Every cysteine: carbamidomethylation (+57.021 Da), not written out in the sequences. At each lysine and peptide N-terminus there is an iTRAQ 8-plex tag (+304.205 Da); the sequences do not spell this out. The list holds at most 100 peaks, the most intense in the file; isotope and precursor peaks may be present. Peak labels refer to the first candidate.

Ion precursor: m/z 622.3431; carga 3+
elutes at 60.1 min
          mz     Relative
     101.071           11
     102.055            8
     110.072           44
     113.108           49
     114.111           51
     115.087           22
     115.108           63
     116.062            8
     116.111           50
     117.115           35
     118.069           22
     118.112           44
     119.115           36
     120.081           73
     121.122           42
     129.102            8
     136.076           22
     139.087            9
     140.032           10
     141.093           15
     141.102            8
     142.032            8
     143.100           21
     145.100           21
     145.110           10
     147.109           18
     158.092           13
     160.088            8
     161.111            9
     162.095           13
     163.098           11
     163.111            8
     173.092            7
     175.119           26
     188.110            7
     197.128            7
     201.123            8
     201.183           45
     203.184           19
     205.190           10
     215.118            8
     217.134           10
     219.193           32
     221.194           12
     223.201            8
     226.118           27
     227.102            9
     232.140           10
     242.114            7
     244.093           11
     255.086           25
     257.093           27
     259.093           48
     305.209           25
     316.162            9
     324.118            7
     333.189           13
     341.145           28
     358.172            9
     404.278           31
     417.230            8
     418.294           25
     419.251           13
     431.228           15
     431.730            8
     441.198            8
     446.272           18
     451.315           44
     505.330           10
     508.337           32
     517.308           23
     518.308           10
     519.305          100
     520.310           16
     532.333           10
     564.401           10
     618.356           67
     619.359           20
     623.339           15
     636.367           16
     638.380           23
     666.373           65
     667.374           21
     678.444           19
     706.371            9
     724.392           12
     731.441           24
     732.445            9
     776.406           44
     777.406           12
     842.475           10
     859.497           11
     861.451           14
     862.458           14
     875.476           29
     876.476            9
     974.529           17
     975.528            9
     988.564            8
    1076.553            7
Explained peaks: Imm-Q = 101.071, reporter ion = 113.108, reporter ion = 114.111, reporter ion = 115.108, reporter ion = 116.111, reporter ion = 117.115, reporter ion = 118.112, reporter ion = 119.115, reporter ion = 121.122, y_1-NH3 = 158.092, y_1 = 175.119, y_2 = 232.140, tag ion = 305.209, y_3-NH3 = 316.162, y_3 = 333.189, int(PQD) = 341.145, b_1 = 404.278, y_4 = 446.272, y_5 = 517.308, y_5 isotope = 518.308, b_2 = 519.305, b_2 isotope = 520.310, y_6 = 618.356, y_6 isotope = 619.359, a_3 = 638.380, b_3 = 666.373, b_3 isotope = 667.374, y_7 = 731.441, y_7 isotope = 732.445, y_8-NH3 = 842.475, y_8 = 859.497, y_9 = 974.529, y_9 isotope = 975.528
Peptide matches:
1. VDFPQDQLTALTGR (90%)
Mods: only the fixed ones
Theoretical neutral mass: 1863.9997 Da
Mass error: +4.1 ppm
Matched intensity: 47%
Cleavages seen: 12 of 13
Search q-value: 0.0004
Protein match: Malate dehydrogenase, mitochondrial (MDH2, P40926)
Residues: 216-229
Species: Homo sapiens
Residues whose order the peaks leave open: P4-Q5
Likely interfering peptide: NIEDVIAQGIGK, charge 3, m/z 622.37; its peaks: y_1 = 451.315, y_2 = 508.337, y_4 = 678.444, b_4 = 776.406, b_5 = 875.476, b_6 = 988.564

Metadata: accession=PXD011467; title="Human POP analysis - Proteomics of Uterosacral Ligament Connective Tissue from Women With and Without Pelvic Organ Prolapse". The sample was obtained from Homo sapiens. Experimental condition: material: uterosacral ligament connective tissue. Proteins were proteolysed with trypsin. Measurements were performed with Q Exactive as the instrument.